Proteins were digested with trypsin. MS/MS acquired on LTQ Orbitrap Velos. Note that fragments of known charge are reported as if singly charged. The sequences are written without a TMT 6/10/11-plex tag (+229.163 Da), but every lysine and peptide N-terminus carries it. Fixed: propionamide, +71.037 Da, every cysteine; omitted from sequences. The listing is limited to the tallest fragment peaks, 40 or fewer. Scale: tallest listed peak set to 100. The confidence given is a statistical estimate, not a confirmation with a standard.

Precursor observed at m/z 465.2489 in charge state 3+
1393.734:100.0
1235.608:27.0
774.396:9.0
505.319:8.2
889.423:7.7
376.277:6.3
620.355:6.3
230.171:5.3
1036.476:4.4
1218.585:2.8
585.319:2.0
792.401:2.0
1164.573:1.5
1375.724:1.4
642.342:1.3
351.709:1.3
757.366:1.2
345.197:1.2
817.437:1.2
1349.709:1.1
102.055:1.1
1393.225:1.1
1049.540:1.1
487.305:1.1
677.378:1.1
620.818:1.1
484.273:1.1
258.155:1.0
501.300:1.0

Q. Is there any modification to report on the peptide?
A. Yes, the peptide bears deamidation on N5.

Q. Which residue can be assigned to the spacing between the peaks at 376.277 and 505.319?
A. The gap amounts to 129.042; the matching residue is glutamate (E) at residue mass 129.043.

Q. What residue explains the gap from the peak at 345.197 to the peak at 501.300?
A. Here the gap is 156.103, a match for arginine (R) with its residue mass of 156.101.

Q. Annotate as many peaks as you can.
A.
376.277	y1
505.319	y2
792.401	y5
1049.540	y7
345.197	b1
501.300	b2
774.396	b5
889.423	b6
487.305	y2-H2O
484.273	b2-NH3
585.319	b3-NH3
642.342	b4-NH3
757.366	b5-NH3
1393.734	precursor
102.055	immonium E
230.171	intact tag

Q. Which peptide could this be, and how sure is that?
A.
1) DRTGN[Deamidated]DEK: 95%

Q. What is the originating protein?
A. Microtubule-associated protein tau (Mapt, P10637), residues 357 to 364.

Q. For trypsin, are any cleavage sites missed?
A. 1, on the C-terminal side of R2.

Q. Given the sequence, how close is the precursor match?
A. The calculated m/z equals 465.2490; accordingly, the error equals -0.1 ppm.